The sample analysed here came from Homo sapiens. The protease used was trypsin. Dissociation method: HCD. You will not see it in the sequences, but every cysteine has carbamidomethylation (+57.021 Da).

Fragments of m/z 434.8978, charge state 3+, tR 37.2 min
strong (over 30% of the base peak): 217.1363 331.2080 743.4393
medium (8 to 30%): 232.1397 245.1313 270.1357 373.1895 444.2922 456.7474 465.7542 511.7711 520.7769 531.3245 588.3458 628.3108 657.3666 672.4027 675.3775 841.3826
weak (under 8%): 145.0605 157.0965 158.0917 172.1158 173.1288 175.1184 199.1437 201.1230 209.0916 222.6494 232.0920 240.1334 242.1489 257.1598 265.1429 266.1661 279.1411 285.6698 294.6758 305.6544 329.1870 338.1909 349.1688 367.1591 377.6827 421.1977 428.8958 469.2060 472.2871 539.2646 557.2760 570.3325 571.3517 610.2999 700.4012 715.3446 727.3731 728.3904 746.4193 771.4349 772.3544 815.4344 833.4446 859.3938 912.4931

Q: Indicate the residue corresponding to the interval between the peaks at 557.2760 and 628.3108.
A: The distance between the peaks is 71.0348, which fits the residue mass of alanine (A), 71.0371.

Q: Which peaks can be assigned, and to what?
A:
y1	175.1184
y2	232.1397
y3	331.2080
y4	444.2922
y4(2+)	222.6494
y5	531.3245
y5(2+)	266.1661
y6	588.3458
y6(2+)	294.6758
y7	675.3775
y7(2+)	338.1909
y8	746.4193
y9	833.4446
y10(2+)	465.7542
b2	245.1313
b3	373.1895
b5	557.2760
b6	628.3108
b7	715.3446
b9	859.3938
y1-17	158.0917
y5-18(2+)	257.1598
y6-18	570.3325
y6-18(2+)	285.6698
y7-18	657.3666
y7-18(2+)	329.1870
y9-18	815.4344
y10-18	912.4931
y10-18(2+)	456.7474
y11-18(2+)	520.7769
b5-18	539.2646
b6-18	610.2999
b9-18	841.3826
a2	217.1363
precursor-18(3+)	428.8958
internal SG	145.0605
internal VG	157.0965
internal SL-28	173.1288
internal SL	201.1230
internal SGS	232.0920
internal IQ	242.1489

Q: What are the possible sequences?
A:
  MIQPSASGSLVGR, confident, 99%

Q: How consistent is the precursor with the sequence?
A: The computed m/z is 434.8993; the error is therefore -3.5 ppm.